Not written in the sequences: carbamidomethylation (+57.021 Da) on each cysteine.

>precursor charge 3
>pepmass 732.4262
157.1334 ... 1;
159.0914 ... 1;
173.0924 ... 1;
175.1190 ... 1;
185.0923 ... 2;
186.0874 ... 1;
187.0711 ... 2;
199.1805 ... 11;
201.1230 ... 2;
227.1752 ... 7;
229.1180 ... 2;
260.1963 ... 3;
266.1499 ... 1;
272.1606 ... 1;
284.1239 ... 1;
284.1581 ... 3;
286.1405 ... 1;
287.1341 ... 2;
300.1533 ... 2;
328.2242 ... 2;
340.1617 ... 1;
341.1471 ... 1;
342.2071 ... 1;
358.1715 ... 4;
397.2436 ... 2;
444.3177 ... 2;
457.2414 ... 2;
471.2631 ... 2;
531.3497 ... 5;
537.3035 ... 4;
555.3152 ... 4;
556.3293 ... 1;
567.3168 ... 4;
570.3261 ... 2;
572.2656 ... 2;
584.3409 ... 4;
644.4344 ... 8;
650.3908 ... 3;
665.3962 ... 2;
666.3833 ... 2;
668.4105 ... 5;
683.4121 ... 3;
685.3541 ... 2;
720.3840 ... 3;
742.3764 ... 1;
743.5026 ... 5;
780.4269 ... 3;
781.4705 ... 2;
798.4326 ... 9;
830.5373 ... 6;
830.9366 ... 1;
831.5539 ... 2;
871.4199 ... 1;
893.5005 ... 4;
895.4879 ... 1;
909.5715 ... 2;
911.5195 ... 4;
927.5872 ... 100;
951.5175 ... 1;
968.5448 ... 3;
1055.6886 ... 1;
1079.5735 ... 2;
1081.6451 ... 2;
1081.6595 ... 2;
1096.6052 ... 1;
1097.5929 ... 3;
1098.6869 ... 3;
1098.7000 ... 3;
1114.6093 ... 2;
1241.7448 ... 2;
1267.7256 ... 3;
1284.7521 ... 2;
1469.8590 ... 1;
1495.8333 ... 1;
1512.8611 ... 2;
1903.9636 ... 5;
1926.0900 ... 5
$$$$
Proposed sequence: ILTANAVDLGEK[+43.0058]PSVLSAILK
Probability correct: 0.90
Molecular formula: C98H171N25O31; Monoisotopic mass: 2194.2573 Da; Error: -0.2 ppm; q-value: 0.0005; Measured neutral mass: 2194.257 Da; Order taken from the database: A4-A6, A18-I19, L20-K21
Fragment assignments:
173.09,internal TA
185.09,internal PS
186.09,internal AN
187.07,internal GE
199.18,a2
201.12,internal LS
227.18,b2
229.12,internal DL
260.20,y2
266.15,internal PSV-H2O
272.16,internal LSA
284.16,internal PSV
286.14,internal AVD
287.13,internal TAN
300.15,internal LGE
328.22,b3
340.16,internal GEK[+43.0058]-H2O
358.17,internal GEK[+43.0058]
397.24,internal PSVL
444.32,y4
531.35,y5
555.32,internal PSVLSA
567.32,b6-NH3
584.34,b6
644.43,y6
665.40,b7-H2O
666.38,b7-NH3
683.41,b7
743.50,y7
780.43,b8-H2O
798.43,b8
830.54,y8
893.50,b9-H2O
909.57,y9-H2O
911.52,b9
927.59,y9
951.52,b10-NH3
968.54,b10
1079.57,b11-H2O
1081.66,y10-NH3
1097.59,b11
1098.69,y10
1267.73,y12-NH3
1284.75,y12
1495.83,y14-NH3
1512.86,y14

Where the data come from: Organism(s): Pseudomonas aeruginosa BWHPSA046. Experimental condition: strain: PAO1; material: total cell lysate; extract: streptavidin enrichment of desthiobiotin-clicked proteins. Protein cleavage by trypsin. Instrument used: Q Exactive Plus. The peak lists were processed by MaxQuant, which moves fragments of known charge to their 1+ m/z.